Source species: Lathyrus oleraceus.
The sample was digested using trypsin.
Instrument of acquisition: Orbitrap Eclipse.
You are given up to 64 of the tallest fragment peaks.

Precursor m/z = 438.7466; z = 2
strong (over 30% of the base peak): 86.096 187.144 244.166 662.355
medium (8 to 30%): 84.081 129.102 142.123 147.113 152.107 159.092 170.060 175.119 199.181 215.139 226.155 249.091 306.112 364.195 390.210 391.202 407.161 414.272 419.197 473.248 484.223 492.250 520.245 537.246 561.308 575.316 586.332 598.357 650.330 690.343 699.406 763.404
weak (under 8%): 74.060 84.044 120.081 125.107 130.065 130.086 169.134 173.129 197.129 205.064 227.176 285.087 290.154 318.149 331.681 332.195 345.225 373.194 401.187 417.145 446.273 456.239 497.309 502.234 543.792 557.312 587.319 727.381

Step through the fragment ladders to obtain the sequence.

The uncharged mass of the precursor at m/z 438.7466 (2+) is 875.479 Da.

y ladder from the C-terminus, baseline water + proton = 19.018:
y1 147.113: +128.095 = K
y2 244.166: +97.053 = P
y4 414.272: +170.106 = a mass that would fit A + V, or G + L/I
y5 561.308: +147.036 = M(+15.99)
y6 662.355: +101.047 = T
y7 763.404: +101.049 = T
Final y -> MH+: 113.08 = L/I

The b-ion series, read from the N-terminus, with a start of 1.007 (one proton):
b2 215.139: +214.132 = a mass that would fit L/I + T
b 520.245: +305.106 = a gap, not read here
Delta (MH+ - H2O - last b): 338.23 = a gap, not read here

Joining the ladders at b 520.245 and y 414.272: 57.02 = G
Joining the ladders at b 520.245 and y 244.166: 113.08 = L/I

Assigned peptide LTTM[Oxidation]GIPK, theoretical mass 875.479 Da. The steps do not tell L from I, so the letters chosen there are not shown by the ladders.

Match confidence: very high
Peaks accounted for:
| m/z | ion |
|---|---|
| 74.060 | imm(T) |
| 84.081 | imm(K-NH3) |
| 86.096 | imm(L/I) |
| 129.102 | y1-H2O |
| 130.086 | y1-NH3 |
| 147.113 | y1 |
| 187.144 | a2 |
| 197.129 | b2-H2O |
| 205.064 | int M[Oxidation]G |
| 215.139 | b2 |
| 226.155 | y2-H2O |
| 244.166 | y2 |
| 249.091 | int TM[Oxidation] |
| 306.112 | int TM[Oxidation]G |
| 318.149 | int M[Oxidation]GI |
| 331.681 | y6²⁺ |
| 407.161 | int TTM[Oxidation]G |
| 414.272 | y4 |
| 419.197 | int TM[Oxidation]GI |
| 492.250 | a5 |
| 497.309 | y5-CH4SO |
| 502.234 | b5-H2O |
| 520.245 | b5 |
| 561.308 | y5 |
| 598.357 | y6-CH4SO |
| 662.355 | y6 |
| 699.406 | y7-CH4SO |
| 763.404 | y7 |